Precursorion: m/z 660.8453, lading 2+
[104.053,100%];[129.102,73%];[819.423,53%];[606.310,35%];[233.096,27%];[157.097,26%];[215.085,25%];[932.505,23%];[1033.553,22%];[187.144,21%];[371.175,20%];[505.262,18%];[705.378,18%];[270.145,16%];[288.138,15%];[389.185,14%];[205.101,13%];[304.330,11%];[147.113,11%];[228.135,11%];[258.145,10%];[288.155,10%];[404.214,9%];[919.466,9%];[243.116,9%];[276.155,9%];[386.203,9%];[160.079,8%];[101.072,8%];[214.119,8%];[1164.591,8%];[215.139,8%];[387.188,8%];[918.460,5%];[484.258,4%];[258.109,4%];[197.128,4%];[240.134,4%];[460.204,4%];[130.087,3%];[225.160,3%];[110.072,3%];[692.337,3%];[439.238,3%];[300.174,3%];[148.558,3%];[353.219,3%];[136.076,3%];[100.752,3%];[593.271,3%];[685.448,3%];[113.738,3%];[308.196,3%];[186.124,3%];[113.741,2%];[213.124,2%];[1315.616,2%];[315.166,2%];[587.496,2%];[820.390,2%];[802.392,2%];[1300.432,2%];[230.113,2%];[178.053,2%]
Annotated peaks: 147.113 y1 | 276.155 y2 | 404.214 y3 | 505.262 y4 | 606.310 y5 | 705.378 y6 | 819.423 y7 | 932.505 y8 | 1033.553 y9 | 1164.591 y10 | 157.097 b2 | 288.138 b3 | 389.185 b4 | 130.087 y1-NH3 | 258.145 y2-H2O | 386.203 y3-H2O | 387.188 y3-NH3 | 802.392 y7-NH3 | 371.175 b4-H2O | 484.258 b5-H2O | 129.102 a2 | 186.124 int(NV-CO) | 187.144 int(TI-CO) | 197.128 int(TI-H2O) | 205.101 int(MT-CO) | 214.119 int(NV) | 215.085 int(MT-H2O) | 215.139 int(TI) | 228.135 int(IN) | 230.113 int(TQ) | 233.096 int(MT) | 258.109 int(QE) | 315.166 int(NVT) | 460.204 int(TTQE) | 101.072 Imm-Q | 104.053 Imm-M
Proposed peptide: GVMTINVTTQEK
Match probability: 0.99
Competing matches: n/a
Mods: none
Theoretical neutral mass: 1319.6755 Da
Matched intensity: 83%
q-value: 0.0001
Precursor neutral mass: 1319.676 Da
Stretches of unproven order: G1-V2

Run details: The protein sample was treated with trypsin for digestion. Which instrument? Q Exactive.